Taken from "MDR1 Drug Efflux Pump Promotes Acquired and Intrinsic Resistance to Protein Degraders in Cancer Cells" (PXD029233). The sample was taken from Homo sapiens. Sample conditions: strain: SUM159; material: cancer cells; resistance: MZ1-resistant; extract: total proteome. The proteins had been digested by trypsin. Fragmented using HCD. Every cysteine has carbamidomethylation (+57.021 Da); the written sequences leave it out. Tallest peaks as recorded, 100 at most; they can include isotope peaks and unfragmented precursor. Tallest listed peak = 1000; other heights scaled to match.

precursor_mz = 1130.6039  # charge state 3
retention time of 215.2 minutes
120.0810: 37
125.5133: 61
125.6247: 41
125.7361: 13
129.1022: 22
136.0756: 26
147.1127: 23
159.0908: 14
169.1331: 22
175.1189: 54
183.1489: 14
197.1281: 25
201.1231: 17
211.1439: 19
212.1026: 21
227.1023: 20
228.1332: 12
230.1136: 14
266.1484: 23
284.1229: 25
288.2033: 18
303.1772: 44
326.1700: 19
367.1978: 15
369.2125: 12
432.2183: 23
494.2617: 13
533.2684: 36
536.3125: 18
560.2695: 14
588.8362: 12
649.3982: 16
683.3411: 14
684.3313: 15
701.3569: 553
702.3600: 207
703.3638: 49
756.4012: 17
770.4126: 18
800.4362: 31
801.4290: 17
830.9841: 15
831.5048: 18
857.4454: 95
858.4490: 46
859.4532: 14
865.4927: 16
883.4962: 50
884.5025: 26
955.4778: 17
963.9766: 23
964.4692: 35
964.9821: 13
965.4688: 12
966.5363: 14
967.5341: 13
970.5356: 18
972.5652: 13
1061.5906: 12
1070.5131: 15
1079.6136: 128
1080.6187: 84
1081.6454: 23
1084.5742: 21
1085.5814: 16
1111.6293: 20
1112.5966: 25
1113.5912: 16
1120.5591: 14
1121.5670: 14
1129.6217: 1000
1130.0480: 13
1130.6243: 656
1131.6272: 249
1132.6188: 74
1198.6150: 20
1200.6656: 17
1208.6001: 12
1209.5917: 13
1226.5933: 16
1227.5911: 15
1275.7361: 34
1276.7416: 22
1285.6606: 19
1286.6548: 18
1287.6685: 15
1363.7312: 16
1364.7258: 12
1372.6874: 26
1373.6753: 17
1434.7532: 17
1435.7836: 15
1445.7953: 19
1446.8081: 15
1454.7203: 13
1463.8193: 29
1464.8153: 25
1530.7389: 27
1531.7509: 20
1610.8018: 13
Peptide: IPLPLDSFPVPVSTPEGLGTSSNNLGVPATEQR
Match confidence: 0.90
Alternative assignments: none found
Calculated mass: 3388.7514 Da
Precursor mass error: +11.3 ppm
Share of listed intensity explained: 43%
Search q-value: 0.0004
From protein: Centrosomal protein of 78 kDa (CEP78, Q5JTW2)
Location: 609-641
Observed mass: 3388.790 Da
What each peak is: 175.1189 y1 | 303.1772 y2 | 432.2183 y3 | 533.2684 y4 | 701.3569 y6 | 800.4362 y7 | 857.4454 y8 | 970.5356 y9 | 1084.5742 y10 | 1198.6150 y11 | 1285.6606 y12 | 1372.6874 y13 | 1530.7389 y15 | 963.9766 y19++ | 211.1439 b2 | 649.3982 b6 | 883.4962 b8 | 1079.6136 b10 | 1275.7361 b12 | 1463.8193 b14 | 683.3411 y6-H2O | 684.3313 y6-NH3 | 955.4778 y19-NH3++ | 865.4927 b8-H2O | 1061.5906 b10-H2O | 1445.7953 b14-H2O | 183.1489 a2 | 169.1331 int(PV-CO) | 197.1281 int(PV) | 227.1023 int(PE) | 228.1332 int(NL) | 284.1229 int(PEG) | 326.1700 int(PLD) | 369.2125 int(VPAT) | 560.2695 int(PLDSF) | 120.0810 Imm-F | 702.3600 y6 isotope | 703.3638 y6 2nd isotope | 858.4490 y8 isotope | 859.4532 y8 2nd isotope | 884.5025 b8 isotope | 1080.6187 b10 isotope | 1085.5814 y10 isotope | 1276.7416 b12 isotope | 1286.6548 y12 isotope | 1287.6685 y12 2nd isotope | 1446.8081 b14-H2O isotope | 1464.8153 b14 isotope | 1531.7509 y15 isotope